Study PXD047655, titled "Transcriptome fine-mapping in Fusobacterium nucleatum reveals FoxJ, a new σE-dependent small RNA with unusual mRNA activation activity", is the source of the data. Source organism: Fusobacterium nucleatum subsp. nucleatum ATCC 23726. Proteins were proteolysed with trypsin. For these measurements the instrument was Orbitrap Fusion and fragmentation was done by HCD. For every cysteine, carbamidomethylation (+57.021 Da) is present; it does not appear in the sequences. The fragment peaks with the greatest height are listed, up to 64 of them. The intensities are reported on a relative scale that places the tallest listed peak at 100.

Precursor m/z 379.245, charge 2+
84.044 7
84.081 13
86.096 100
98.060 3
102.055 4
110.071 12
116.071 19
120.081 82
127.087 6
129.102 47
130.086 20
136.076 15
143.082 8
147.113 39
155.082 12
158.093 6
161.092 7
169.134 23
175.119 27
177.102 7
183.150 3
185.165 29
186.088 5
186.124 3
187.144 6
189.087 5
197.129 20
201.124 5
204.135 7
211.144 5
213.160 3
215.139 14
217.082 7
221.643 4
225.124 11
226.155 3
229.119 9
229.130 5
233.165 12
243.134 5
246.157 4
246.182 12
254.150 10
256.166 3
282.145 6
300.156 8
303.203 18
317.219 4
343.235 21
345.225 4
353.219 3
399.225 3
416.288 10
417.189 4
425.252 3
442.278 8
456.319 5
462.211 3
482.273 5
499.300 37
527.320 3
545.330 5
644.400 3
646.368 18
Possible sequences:
1) LVEIGVK (0.99)
Modified residues: none
Molecular formula: C35H64N8O10
Calculated monoisotopic mass: 756.4745 Da
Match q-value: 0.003
Residues whose order the peaks leave open: none
Identified fragments:
84.044 7 "imm. E-H2O"
84.081 13 "imm. K-NH3"
86.096 100 "imm. L/I"
98.060 3 "none"
102.055 4 "imm. E"
110.071 12 "none"
116.071 19 "none"
120.081 82 "none"
127.087 6 "none"
129.102 47 "y1-H2O"
130.086 20 "y1-NH3"
136.076 15 "none"
143.082 8 "none"
147.113 39 "y1"
155.082 12 "none"
158.093 6 "none"
161.092 7 "none"
169.134 23 "none"
175.119 27 "none"
177.102 7 "none"
183.150 3 "none"
185.165 29 "a2"
186.088 5 "none"
186.124 3 "none"
187.144 6 "none"
189.087 5 "none"
197.129 20 "none"
201.124 5 "none"
204.135 7 "none"
211.144 5 "none"
213.160 3 "b2"
215.139 14 "none"
217.082 7 "none"
221.643 4 "none"
225.124 11 "none"
226.155 3 "none"
229.119 9 "none"
229.130 5 "none"
233.165 12 "none"
243.134 5 "none"
246.157 4 "none"
246.182 12 "y2"
254.150 10 "none"
256.166 3 "none"
282.145 6 "internal-EIG-H2O"
300.156 8 "internal-EIG"
303.203 18 "y3"
317.219 4 "none"
343.235 21 "none"
345.225 4 "none"
353.219 3 "none"
399.225 3 "internal-VEIG"
416.288 10 "y4"
417.189 4 "none"
425.252 3 "none"
442.278 8 "none"
456.319 5 "none"
462.211 3 "none"
482.273 5 "none"
499.300 37 "none"
527.320 3 "y5-H2O"
545.330 5 "y5"
644.400 3 "y6"
646.368 18 "none"